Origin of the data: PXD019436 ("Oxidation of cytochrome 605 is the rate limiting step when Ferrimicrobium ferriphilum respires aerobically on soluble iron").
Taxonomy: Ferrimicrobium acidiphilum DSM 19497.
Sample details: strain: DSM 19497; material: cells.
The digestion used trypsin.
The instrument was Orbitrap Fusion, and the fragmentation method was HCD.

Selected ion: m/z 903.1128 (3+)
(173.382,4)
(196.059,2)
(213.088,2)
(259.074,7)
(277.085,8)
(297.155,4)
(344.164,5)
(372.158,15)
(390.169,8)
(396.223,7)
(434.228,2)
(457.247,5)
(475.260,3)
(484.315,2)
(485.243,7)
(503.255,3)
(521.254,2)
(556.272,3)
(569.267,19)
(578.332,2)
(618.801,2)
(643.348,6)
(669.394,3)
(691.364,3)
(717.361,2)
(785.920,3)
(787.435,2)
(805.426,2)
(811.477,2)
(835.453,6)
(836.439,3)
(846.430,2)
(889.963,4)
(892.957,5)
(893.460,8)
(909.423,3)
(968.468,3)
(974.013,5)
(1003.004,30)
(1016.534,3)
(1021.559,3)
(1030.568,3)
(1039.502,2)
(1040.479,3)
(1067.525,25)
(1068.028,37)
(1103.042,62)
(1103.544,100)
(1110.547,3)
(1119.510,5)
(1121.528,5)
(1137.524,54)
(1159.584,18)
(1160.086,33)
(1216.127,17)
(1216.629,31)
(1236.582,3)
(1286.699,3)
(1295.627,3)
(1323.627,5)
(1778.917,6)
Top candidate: EM[+15.9949]LIAEGYDVVADLGRGDEALEAVR
Confidence: 0.90
Modified residues: oxidation on M2; Mass error: -0.2 ppm; Explained intensity: 80%; Bonds covered: 11 of 24; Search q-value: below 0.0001; Source protein: Putative transcriptional regulatory protein pdtaR (pdtaR, A0A0D8FS13); Location: 20-44; Measured neutral mass: 2706.317 Da
Marked peaks: b2-CH4SO (213.09), b2-H2O (259.07), b2 (277.09), b3-H2O (372.16), b3 (390.17), y4-NH3 (457.25), a4 (475.26), b4-H2O (485.24), b4 (503.26), b5-H2O (556.27), y12++ (643.35), y15++ (785.92), y7 (787.44), y16++ (835.45), y17++ (892.96), y17++ M+1 (893.46), y19++ (1003.00), y20++ (1067.53), y20++ M+1 (1068.03), y21++ (1103.04), y21++ M+1 (1103.54), b10-H2O (1119.51), b10 (1137.52), y22++ (1159.58), y22++ M+1 (1160.09), y23++ (1216.13), y23++ M+1 (1216.63), b11 (1236.58)